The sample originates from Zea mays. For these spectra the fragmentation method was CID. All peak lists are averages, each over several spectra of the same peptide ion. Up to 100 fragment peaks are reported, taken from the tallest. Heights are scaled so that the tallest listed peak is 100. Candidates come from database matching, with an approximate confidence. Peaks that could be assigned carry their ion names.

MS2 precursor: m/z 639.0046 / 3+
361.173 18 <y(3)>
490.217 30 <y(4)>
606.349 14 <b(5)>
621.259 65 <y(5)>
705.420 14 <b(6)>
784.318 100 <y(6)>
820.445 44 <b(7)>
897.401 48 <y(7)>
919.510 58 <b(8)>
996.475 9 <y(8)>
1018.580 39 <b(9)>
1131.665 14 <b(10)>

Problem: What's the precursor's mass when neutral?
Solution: 1913.992 Da, found by subtracting 1.00728 from the m/z and multiplying the difference by 3.

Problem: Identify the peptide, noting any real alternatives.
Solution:
- LLEHIVDVVLYMEGER 0.99